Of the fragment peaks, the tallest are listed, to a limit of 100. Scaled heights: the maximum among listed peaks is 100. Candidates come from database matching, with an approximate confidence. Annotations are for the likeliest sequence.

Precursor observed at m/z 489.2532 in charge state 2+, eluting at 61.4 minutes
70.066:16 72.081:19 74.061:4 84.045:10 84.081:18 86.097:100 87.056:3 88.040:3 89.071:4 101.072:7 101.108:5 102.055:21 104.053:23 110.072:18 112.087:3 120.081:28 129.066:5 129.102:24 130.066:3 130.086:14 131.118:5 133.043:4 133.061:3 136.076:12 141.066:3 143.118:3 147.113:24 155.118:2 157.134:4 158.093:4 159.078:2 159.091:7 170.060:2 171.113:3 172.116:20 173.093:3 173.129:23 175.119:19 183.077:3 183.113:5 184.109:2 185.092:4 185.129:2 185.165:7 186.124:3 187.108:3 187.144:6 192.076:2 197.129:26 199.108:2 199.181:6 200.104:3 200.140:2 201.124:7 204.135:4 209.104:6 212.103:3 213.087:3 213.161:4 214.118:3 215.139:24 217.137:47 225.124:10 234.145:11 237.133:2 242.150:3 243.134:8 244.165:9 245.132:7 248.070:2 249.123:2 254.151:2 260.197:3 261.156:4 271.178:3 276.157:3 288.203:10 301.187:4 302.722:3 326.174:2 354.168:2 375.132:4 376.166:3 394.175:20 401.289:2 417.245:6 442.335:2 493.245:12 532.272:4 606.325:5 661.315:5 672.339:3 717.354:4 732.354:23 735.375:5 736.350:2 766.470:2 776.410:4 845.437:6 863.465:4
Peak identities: [(147.113, "y1"), (234.145, "y2"), (394.175, "y3"), (493.245, "y4"), (606.325, "y5"), (735.375, "y6"), (243.134, "b2"), (129.102, "y1-H2O"), (130.086, "y1-NH3"), (376.166, "y3-H2O"), (717.354, "y6-H2O"), (225.124, "b2-H2O"), (354.168, "b3-H2O"), (102.055, "a1"), (215.139, "a2"), (72.081, "imm(V)"), (84.045, "imm(E-H2O)"), (84.081, "imm(K-NH3)"), (86.097, "imm(L/I)"), (101.108, "imm(K)"), (133.043, "imm(C(cam))")]
Call: ELELVC[Carbamidomethyl]SK
Estimated confidence: 99%
Theoretical neutral mass: 976.4899 Da
Error: +2.0 ppm
Intensity explained: 40%
Backbone bonds with an ion: 6 of 7
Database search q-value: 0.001
From protein: formate--tetrahydrofolate ligase (CELE_K07E3.4, Q21284)
Location: 470-477
Observed mass: 976.492 Da
Order not fixed by the main ion series: E1-L2

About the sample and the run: Species listed for the study: Caenorhabditis elegans and Homo sapiens. Worm lysates were used for GFP-Trap or UV-crosslinked biotinylated-probe mRNA pull-down. Bound proteins were digested on-bead with the iST kit (trypsin) and measured label-free on a Q Exactive HF. Proteolysis was carried out with trypsin. The fragmentation method was HCD, and the measurements were made on Q Exactive HF.